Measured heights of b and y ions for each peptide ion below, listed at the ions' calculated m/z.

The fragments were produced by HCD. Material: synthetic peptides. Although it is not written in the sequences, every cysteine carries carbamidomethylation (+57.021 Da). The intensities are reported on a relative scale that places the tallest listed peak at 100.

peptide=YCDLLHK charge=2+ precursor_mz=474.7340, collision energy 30
147.113,18 "y1"
284.172,59 "y2"
324.101,24 "b2"
393.202,26 "y6++"
397.256,17 "y3"
439.128,20 "b3"
510.340,21 "y4"
552.212,8 "b4"
625.367,91 "y5"
665.296,3 "b5"
785.397,100 "y6"
802.355,4 "b6"

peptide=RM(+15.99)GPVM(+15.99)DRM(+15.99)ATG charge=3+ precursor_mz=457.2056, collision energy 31
152.576,1 "b2++"
177.087,23 "y2"
181.086,5 "b3++"
229.613,10 "b4++"
279.147,4 "b5++"
304.144,8 "b2"
352.665,4 "b6++"
361.165,100 "b3"
458.218,5 "b4"
488.229,20 "b8++"
551.261,56 "y5"
557.286,56 "b5"
561.746,33 "b9++"
597.265,30 "b10++"
647.789,5 "b11++"
666.288,14 "y6"
813.323,13 "y7"
819.349,4 "b7"

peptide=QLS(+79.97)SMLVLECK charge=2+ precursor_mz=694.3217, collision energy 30
147.113,15 "y1"
242.150,16 "b2"
307.143,78 "y2"
436.186,38 "y3"
549.270,100 "y4"
648.339,79 "y5"
761.423,82 "y6"
892.463,24 "y7"
979.495,19 "y8"

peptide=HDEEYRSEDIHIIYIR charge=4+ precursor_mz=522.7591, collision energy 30
175.119,6 "y1"
253.093,11 "b2"
288.203,2 "y2"
382.136,2 "b3"
407.750,18 "y6++"
451.266,26 "y3"
464.292,24 "y7++"
471.201,19 "b11+++"
508.895,4 "b12+++"
511.178,8 "b4"
526.619,10 "y12+++"
546.590,2 "b13+++"
564.350,55 "y4"
581.226,100 "b9++"
612.648,3 "y14+++"
629.843,2 "y10++"
637.768,39 "b10++"
650.990,9 "y15+++"
677.434,43 "y5"
706.297,19 "b11++"
762.839,2 "b12++"
814.493,3 "y6"
1161.444,4 "b9"
1274.528,5 "b10"

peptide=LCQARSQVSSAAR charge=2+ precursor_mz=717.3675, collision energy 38
175.119,100 "y1"
246.156,11 "y2"
274.122,43 "b2"
317.193,8 "y3"
402.181,15 "b3"
404.225,14 "y4"
422.708,13 "b7++"
481.262,8 "y9++"
491.257,34 "y5"
516.781,12 "y10++"
580.810,11 "y11++"
590.326,21 "y6"
629.319,22 "b5"
660.826,12 "y12++"
716.351,9 "b6"
718.384,20 "y7"
805.416,80 "y8"
844.409,24 "b7"
943.478,16 "b8"
1030.510,22 "b9"
1117.542,10 "b10"
1188.579,17 "b11"
1259.616,24 "b12"

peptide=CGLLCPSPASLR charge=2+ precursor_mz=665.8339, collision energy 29
175.119,2 "y1"
218.059,20 "b2"
331.143,74 "b3"
364.208,1 "y7++"
375.235,1 "y3"
444.228,21 "b4"
543.325,6 "y5"
604.258,7 "b5"
630.357,3 "y6"
727.410,100 "y7"
887.440,63 "y8"
1000.524,30 "y9"
1113.609,3 "y10"
1170.630,2 "y11"

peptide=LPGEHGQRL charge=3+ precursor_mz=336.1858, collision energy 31
211.144,2 "b2"
288.203,8 "y2"
305.675,74 "y5++"
370.196,8 "y6++"
398.707,79 "y7++"
416.262,10 "y3"
438.228,14 "b8++"
447.233,100 "y8++"
473.283,96 "y4"
610.342,50 "y5"
739.385,13 "y6"
796.406,45 "y7"

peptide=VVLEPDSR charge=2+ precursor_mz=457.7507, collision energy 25
199.144,42 "b2"
237.619,5 "y4++"
262.151,16 "y2"
312.228,7 "b3"
358.682,6 "y6++"
408.217,2 "y7++"
441.271,5 "b4"
474.231,43 "y4"
603.273,22 "y5"
716.357,100 "y6"
815.426,6 "y7"

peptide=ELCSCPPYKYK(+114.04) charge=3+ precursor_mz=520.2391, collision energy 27
243.134,4 "b2"
403.165,7 "b3"
406.719,13 "y5++"
455.245,100 "y6++"
490.197,2 "b4"
535.260,18 "y7++"
552.314,25 "y3"
578.776,5 "y8++"
649.781,4 "b10++"
650.227,10 "b5"
658.792,20 "y9++"
715.377,25 "y4"
747.280,1 "b6"
812.430,54 "y5"
909.483,77 "y6"
1007.396,1 "b8"
1069.514,4 "y7"

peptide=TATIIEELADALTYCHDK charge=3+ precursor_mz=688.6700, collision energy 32
147.113,15 "y1"
173.092,77 "b2"
262.140,4 "y2"
274.140,40 "b3"
387.224,14 "b4"
399.199,16 "y3"
468.716,5 "y7++"
504.234,5 "y8++"
559.229,31 "y4"
561.748,5 "y9++"
597.266,14 "y10++"
653.808,19 "y11++"
718.330,28 "y12++"
722.293,45 "y5"
782.851,41 "y13++"
823.340,100 "y6"
839.393,74 "y14++"
895.935,13 "y15++"
936.424,47 "y7"
946.459,13 "y16++"
1007.461,43 "y8"
1122.488,62 "y9"
1193.526,79 "y10"
1306.610,29 "y11"
1435.652,22 "y12"
1564.695,15 "y13"

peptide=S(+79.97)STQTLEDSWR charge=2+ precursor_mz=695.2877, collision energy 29
175.119,12 "y1"
255.038,3 "b2"
356.085,4 "b3"
361.198,7 "y2"
448.230,33 "y3"
517.749,4 "y8++"
563.257,37 "y4"
585.192,2 "b5"
692.300,70 "y5"
805.384,67 "y6"
906.432,100 "y7"
1034.490,36 "y8"

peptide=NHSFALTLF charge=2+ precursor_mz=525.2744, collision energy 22
166.086,69 "y1"
252.109,3 "b2"
279.170,46 "y2"
339.141,2 "b3"
380.218,8 "y3"
386.193,25 "b7++"
442.735,9 "b8++"
486.210,3 "b4"
493.302,2 "y4"
557.247,10 "b5"
670.331,33 "b6"
771.378,100 "b7"
884.462,39 "b8"